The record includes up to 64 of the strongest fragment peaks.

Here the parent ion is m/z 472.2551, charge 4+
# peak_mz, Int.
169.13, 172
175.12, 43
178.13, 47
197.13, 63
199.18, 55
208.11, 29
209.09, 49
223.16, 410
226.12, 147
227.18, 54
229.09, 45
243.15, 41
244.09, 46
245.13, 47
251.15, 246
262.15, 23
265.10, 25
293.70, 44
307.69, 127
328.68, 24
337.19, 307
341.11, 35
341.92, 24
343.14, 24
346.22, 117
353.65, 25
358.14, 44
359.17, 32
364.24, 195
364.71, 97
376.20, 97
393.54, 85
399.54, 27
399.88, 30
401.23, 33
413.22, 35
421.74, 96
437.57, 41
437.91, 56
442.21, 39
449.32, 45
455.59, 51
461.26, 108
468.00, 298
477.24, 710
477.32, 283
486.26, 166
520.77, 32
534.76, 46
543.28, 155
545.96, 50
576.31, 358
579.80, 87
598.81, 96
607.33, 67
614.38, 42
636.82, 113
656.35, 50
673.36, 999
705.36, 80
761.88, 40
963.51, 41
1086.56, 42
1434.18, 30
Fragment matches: 175.12 [y1] | 262.15 [y2] | 376.20 [y3] | 477.24 [y4] | 576.31 [y5] | 673.36 [y6] | 337.19 [y6++] | 401.23 [y7++] | 579.80 [y10++] | 636.82 [y11++] | 705.36 [y12++] | 761.88 [y13++] | 545.96 [y14+++] | 251.15 [b2] | 364.24 [b3] | 477.32 [b4] | 614.38 [b5] | 307.69 [b5++] | 364.71 [b6++] | 421.74 [b7++] | 486.26 [b8++] | 543.28 [b9++] | 607.33 [b10++] | 437.57 [b11+++] | 245.13 [y2-NH3] | 359.17 [y3-NH3] | 346.22 [b3-H2O] | 413.22 [b7-NH3++] | 534.76 [b9-NH3++] | 598.81 [b10-NH3++] | 223.16 [a2] | 449.32 [a4] | 468.00 [prec-NH3++++] | 169.13 [int. PV-CO] | 197.13 [int. PV] | 199.18 [int. II-CO] | 227.18 [int. II] | 229.09 [int. NN] | 243.15 [int. NK] | 244.09 [int. NE] | 358.14 [int. NNE] | 437.91 [b11+++ M+1]
Top candidate: HIILHNNENKPVTNSR [99%]
Formula: C80H132N28O25; Calculated mass: 1884.9918 Da; Precursor mass error: -0.3 ppm; Explained intensity: 86%; Backbone bonds with an ion: 14 of 15; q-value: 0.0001

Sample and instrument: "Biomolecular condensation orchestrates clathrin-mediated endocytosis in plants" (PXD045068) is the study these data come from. The sample comes from Arabidopsis thaliana. Experimental condition: strain: PSB-D; material: cell suspension culture. Proteins were digested with trypsin. Source instrument: Q Exactive.